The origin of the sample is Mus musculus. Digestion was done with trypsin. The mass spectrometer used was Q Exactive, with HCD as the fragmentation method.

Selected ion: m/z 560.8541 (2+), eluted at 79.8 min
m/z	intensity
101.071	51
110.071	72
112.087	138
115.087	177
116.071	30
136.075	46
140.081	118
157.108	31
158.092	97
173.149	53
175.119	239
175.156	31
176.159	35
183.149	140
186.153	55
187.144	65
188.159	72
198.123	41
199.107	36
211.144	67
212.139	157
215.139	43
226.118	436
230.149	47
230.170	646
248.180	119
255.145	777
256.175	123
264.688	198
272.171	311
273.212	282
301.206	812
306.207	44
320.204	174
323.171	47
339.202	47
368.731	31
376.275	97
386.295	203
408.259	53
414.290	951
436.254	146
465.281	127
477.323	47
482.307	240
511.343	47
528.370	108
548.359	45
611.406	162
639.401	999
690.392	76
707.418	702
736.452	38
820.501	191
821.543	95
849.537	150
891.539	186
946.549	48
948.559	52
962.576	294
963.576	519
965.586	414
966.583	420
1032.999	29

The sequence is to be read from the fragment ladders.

Precursor m/z 560.8541 at 2+ works out to 1119.694 Da neutral mass.

y series, C-terminal end first, starting from the mass of water plus a proton (19.018):
y1 175.119: +156.101 = R
y2 272.171: +97.052 = P
y4 482.307: +210.136 = tentatively L/I + P, order unknown
y6 707.418: +225.111 = tentatively P + Q, order unknown
y7 820.501: +113.083 = L/I
The whole peptide (MH+) lies 300.20 above the last y ion, matching A with the terminal +229.16

b ladder as read from the N-terminus, with a proton (1.007) as the base:
b1 301.206: +300.199 = A with the terminal +229.16
b2 414.290: +113.084 = L/I
b3 511.343: +97.053 = P
b4 639.401: +128.058 = Q
b5 736.452: +97.051 = P
b6 849.537: +113.085 = L/I
What remains between the final b ion and the whole peptide (MH+, less water)? 253.15 = tentatively P + R, order unknown

Matched to (tmt)-ALPQPLPR, 1119.697 Da calc. Caveat: nothing in these steps tells L from I.

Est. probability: 99%
Assignments: y1 at 175.119, y2 at 272.171, y4 at 482.307, y6 at 707.418, y7 at 820.501, b1 at 301.206, b2 at 414.290, b3 at 511.343, b4 at 639.401, b5 at 736.452, b6 at 849.537, y1-H2O at 157.108, y1-NH3 at 158.092, y2-NH3 at 255.145, y4-NH3 at 465.281, y6-NH3 at 690.392, a1 at 273.212, a2 at 386.295, a4 at 611.406, a6 at 821.543, LP-CO internal at 183.149, PQ-CO internal at 198.123, LP internal at 211.144, PQ internal at 226.118, PQP internal at 323.171, LPQ internal at 339.202, LPQP internal at 436.254, immonium Q at 101.071, immonium R-NH3 at 112.087, tag ion at 230.170